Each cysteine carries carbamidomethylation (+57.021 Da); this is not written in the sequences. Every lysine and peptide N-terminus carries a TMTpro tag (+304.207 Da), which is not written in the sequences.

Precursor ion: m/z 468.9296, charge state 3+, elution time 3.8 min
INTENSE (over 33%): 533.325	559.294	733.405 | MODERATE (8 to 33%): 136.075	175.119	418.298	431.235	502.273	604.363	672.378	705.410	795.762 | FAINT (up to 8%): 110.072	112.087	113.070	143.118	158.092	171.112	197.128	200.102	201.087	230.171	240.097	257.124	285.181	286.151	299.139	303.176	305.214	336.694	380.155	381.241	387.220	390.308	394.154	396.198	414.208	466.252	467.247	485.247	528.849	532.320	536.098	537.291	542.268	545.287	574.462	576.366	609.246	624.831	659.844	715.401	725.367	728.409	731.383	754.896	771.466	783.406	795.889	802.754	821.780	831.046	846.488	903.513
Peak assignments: 112.09 is immonium R-NH3 | 143.12 is LG-CO internal | 158.09 is y1-NH3 | 171.11 is LG internal | 175.12 is y1 | 200.10 is AQ internal | 201.09 is AE internal | 257.12 is QQ internal | 286.15 is y2-NH3 | 303.18 is y2 | 305.21 is cleaved tag | 336.69 is y6++ | 414.21 is y3-NH3 | 418.30 is b1 | 431.24 is y3 | 485.25 is y4-NH3 | 502.27 is y4 | 533.33 is b2 | 542.27 is y5-NH3 | 559.29 is y5 | 576.37 is a3 | 604.36 is b3 | 672.38 is y6 | 705.41 is a4 | 715.40 is b4-H2O | 733.41 is b4 | 783.41 is y7-H2O | 846.49 is b5 | 903.51 is b6
Shortlist:
1) LDAELGAQQR (confidence 99%)
Modified residues: only the fixed ones
Elemental formula: C53[13C]7H102N16[15N]2O20
Calculated mass: 1403.7693 Da
Precursor error: -1.7 ppm
Intensity explained: 77%
Taxon: Homo sapiens
Residues the ladder does not order: none

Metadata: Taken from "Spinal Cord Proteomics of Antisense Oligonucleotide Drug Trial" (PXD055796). The sample is from Homo sapiens. Proteins were proteolysed with trypsin. Instrument: Orbitrap Astral (fragmentation by HCD).